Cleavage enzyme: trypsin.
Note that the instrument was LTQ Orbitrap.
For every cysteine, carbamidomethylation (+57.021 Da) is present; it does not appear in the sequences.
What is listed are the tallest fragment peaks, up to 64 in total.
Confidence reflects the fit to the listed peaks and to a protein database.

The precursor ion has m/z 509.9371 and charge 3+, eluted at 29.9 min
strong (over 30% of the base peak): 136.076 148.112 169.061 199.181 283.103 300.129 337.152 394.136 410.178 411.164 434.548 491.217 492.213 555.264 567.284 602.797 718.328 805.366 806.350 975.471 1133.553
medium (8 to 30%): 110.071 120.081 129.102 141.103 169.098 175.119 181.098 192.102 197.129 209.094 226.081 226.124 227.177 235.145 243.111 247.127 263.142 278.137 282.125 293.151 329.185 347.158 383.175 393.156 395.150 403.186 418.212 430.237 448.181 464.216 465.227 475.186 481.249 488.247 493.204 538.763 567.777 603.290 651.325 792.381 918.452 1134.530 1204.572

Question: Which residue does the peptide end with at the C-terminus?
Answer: Arginine, i.e. R.

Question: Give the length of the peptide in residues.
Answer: The peptide has 14 residues.

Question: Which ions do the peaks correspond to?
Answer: y1 at 175.12; y3 at 418.21; y4 at 555.26; y4^2 at 278.14; y5 at 718.33; y6 at 805.37; y6^2 at 403.19; y7 at 918.45; y8 at 975.47; y8^2 at 488.25; y9^2 at 538.76; y10 at 1133.55; y10^2 at 567.28; y11 at 1204.57; y11^2 at 602.80; y12^2 at 651.33; y12^3 at 434.55; b2 at 227.18; a2 at 199.18; internal GTGL at 329.19; Imm-H at 110.07; Imm-Y at 136.08

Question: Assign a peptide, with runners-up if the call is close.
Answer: LIPAGTGLSYHNER
Assignment confidence: very strong